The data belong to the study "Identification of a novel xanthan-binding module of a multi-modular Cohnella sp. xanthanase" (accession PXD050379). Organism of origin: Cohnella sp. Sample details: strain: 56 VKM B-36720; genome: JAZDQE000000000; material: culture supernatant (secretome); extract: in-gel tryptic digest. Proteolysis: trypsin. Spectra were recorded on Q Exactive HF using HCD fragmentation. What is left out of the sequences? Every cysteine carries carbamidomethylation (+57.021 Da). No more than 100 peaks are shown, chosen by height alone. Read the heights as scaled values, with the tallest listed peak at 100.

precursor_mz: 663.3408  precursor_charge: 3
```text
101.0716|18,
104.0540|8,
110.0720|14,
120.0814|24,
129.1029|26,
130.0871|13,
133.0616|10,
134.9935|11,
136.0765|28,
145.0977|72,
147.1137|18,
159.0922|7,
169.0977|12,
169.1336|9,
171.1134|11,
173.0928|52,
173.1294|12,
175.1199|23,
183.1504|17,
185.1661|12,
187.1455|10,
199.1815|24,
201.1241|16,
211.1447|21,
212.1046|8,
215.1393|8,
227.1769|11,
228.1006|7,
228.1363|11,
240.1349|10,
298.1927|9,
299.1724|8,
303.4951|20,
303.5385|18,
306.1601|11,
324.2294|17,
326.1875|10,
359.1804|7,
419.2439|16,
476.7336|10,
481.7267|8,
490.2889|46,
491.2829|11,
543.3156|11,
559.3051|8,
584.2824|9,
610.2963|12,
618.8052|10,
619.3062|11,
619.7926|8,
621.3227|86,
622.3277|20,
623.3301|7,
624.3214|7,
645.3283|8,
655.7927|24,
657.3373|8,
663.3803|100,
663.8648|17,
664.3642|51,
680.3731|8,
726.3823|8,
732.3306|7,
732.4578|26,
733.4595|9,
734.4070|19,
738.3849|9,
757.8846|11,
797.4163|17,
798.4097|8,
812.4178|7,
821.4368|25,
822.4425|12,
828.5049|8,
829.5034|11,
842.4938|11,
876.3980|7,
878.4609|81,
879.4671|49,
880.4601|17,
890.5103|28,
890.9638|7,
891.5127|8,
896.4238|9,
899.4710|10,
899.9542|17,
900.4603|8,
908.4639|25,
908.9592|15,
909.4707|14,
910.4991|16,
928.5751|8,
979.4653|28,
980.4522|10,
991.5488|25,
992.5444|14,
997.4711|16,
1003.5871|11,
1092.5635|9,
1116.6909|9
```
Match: TASITHNNGTLGALM(ox)ALMR
Assignment confidence: 99%
Formula: C82H142N26O27S2; Intensity explained: 34%; Bonds covered: 10 of 18
Peak assignments:
Imm-M	104.0540
Imm-H	110.0720
a2	145.0977
b2	173.0928
y1	175.1199
y2	306.1601
y3	419.2439
y4	490.2889
parent-H2O+++	657.3373
y14++	757.8846
y7	821.4368
y7 M+1	822.4425
y8	878.4609
y8 M+1	879.4671
b9	896.4238
y17-H2O++	899.4710
y17-NH3++	899.9542
y17-NH3++ M+1	900.4603
y17++	908.4639
y17++ M+1	908.9592
b10-H2O	979.4653
b10-NH3	980.4522
y9	991.5488
y9 M+1	992.5444
b10	997.4711